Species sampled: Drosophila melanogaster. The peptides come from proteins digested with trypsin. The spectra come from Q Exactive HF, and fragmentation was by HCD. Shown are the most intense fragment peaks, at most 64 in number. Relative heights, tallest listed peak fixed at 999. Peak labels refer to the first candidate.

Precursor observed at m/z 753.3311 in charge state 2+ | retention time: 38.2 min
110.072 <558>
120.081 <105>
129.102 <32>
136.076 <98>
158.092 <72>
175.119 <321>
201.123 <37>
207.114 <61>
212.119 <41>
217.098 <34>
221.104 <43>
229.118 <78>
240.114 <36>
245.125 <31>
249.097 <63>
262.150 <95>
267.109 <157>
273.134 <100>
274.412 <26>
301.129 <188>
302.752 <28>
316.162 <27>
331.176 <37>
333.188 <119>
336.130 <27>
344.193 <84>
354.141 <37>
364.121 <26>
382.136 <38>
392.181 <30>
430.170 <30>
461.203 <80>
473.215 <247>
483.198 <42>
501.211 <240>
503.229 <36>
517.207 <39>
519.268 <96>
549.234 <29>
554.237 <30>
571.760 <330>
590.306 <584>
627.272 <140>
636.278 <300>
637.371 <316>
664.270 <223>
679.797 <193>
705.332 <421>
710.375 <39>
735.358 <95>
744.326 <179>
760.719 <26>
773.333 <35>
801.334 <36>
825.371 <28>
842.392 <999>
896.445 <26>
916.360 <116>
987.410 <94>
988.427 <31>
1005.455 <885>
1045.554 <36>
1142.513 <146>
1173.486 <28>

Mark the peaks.
175.119 (y_1 +R), 262.150 (y_2 +S), 333.188 (y_3 +A), 519.268 (y_4 +W), 590.306 (y_5 +A), 705.332 (y_6 +D), 842.392 (y_7 +H), 1005.455 (y_8 +Y), 503.229 (y_8^2), 1142.513 (y_9 +H), 571.760 (y_9^2), 636.278 (y_10^2 +E), 679.797 (y_11^2 +S), 501.211 (b_4), 664.270 (b_5 +Y), 801.334 (b_6 +H), 916.360 (b_7 +D), 1173.486 (b_9 +AW), 158.092 (y_1-NH3), 245.125 (y_2-NH3), 316.162 (y_3-NH3), 825.371 (y_7-NH3), 988.427 (y_8-NH3), 627.272 (y_10-H2O^2), 217.098 (b_2-H2O), 483.198 (b_4-H2O), 207.114 (a_2), 473.215 (a_4), 773.333 (a_6), 744.326 (precursor-H2O^2), 249.097 (internal EH-H2O), 267.109 (internal EH), 273.134 (internal HY-CO), 301.129 (internal HY), 336.130 (internal SEH-H2O), 354.141 (internal SEH), 430.170 (internal EHY), 517.207 (internal SEHY), 110.072 (immonium H), 120.081 (immonium F), 136.076 (immonium Y)

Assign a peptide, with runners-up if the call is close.
FSEHYHDAWASR
Conf.: 0.99
Close rivals: nothing close

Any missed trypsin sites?
None present.

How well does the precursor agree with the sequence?
The computed m/z is 753.3315; the error is therefore -0.5 ppm.